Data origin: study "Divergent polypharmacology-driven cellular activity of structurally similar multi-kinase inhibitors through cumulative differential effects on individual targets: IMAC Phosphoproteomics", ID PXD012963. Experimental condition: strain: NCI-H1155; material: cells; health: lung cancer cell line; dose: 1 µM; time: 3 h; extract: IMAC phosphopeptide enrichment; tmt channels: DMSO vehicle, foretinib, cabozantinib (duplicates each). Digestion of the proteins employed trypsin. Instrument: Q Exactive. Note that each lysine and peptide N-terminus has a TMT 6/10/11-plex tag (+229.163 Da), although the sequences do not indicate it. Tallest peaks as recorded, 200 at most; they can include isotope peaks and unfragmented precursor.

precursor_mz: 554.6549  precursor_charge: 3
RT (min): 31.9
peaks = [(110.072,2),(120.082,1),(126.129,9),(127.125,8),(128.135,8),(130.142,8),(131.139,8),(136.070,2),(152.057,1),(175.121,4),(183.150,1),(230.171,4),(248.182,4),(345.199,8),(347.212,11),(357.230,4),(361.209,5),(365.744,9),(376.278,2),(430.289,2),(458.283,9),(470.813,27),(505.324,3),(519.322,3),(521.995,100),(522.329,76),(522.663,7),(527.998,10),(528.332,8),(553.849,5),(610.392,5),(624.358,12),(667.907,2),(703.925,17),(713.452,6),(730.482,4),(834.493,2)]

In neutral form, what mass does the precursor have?
1660.943 Da, found by subtracting 1.00728 from the m/z and multiplying the difference by 3.

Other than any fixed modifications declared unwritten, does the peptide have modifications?
Yes, it has phosphorylation on S4.

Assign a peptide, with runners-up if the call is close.
DLPS[Phospho]PLPTKR
Assignment confidence: 99%

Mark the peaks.
- 126.129: reporter ion
- 127.125: reporter ion
- 128.135: reporter ion
- 130.142: reporter ion
- 131.139: reporter ion
- 175.121: y_1
- 230.171: whole tag
- 345.199: b_1
- 357.230: y_4-NH3²⁺
- 365.744: y_4²⁺
- 430.289: a_2
- 458.283: b_2
- 470.813: y_6²⁺
- 505.324: y_7-H3PO4²⁺
- 521.995: precursor-H3PO4³⁺
- 522.329: precursor-H3PO4³⁺ isotope
- 522.663: precursor-H3PO4³⁺ 2nd isotope
- 610.392: y_9-H3PO4²⁺
- 624.358: b_4-H3PO4
- 713.452: y_4-NH3
- 730.482: y_4
- 834.493: b_6-H3PO4

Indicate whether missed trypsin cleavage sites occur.
1, C-terminal to K9.

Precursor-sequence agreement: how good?
The calculated value is m/z 554.6512, and the resulting error is +6.6 ppm.